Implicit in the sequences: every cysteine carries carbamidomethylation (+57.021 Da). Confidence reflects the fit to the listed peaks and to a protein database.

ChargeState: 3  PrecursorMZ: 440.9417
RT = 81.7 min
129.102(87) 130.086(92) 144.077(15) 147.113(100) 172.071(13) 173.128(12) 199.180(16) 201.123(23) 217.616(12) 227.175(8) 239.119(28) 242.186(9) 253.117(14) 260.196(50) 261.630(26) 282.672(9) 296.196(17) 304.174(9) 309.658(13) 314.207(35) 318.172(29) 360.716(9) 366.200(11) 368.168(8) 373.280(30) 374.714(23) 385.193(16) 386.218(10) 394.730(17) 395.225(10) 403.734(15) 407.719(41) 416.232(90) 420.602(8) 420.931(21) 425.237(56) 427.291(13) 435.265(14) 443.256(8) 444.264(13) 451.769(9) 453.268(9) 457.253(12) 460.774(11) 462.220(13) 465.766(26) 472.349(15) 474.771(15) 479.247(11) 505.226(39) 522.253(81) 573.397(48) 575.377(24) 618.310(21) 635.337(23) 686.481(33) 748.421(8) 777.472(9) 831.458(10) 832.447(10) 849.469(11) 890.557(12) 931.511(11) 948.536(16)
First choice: (+43.01)-QGRHLLTVLLK
How sure: 80%
Measured neutral mass: 1319.803 Da
Fragment annotation:
| m/z | ion |
|---|---|
| 147.113 | y1 |
| 260.196 | y2 |
| 373.280 | y3 |
| 472.349 | y4 |
| 573.397 | y5 |
| 686.481 | y6 |
| 575.377 | y10^2 |
| 172.071 | b1 |
| 385.193 | b3 |
| 522.253 | b4 |
| 261.630 | b4^2 |
| 635.337 | b5 |
| 318.172 | b5^2 |
| 748.421 | b6 |
| 374.714 | b6^2 |
| 849.469 | b7 |
| 425.237 | b7^2 |
| 948.536 | b8 |
| 474.771 | b8^2 |
| 129.102 | y1-H2O |
| 130.086 | y1-NH3 |
| 242.186 | y2-H2O |
| 368.168 | b3-NH3 |
| 505.226 | b4-NH3 |
| 253.117 | b4-NH3^2 |
| 618.310 | b5-NH3 |
| 309.658 | b5-NH3^2 |
| 366.200 | b6-NH3^2 |
| 831.458 | b7-H2O |
| 832.447 | b7-NH3 |
| 416.232 | b7-H2O^2 |
| 931.511 | b8-NH3 |
| 465.766 | b8-H2O^2 |
| 144.077 | a1 |
| 435.265 | parent-NH3^3 |
| 173.128 | int. TV-CO |
| 199.180 | int. LL-CO |
| 201.123 | int. TV |
| 227.175 | int. LL |
| 296.196 | int. LTV-H2O |
| 314.207 | int. LTV |
| 427.291 | int. LLTV |

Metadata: Digestion: trypsin. Acquired on Orbitrap Exploris 480 with HCD.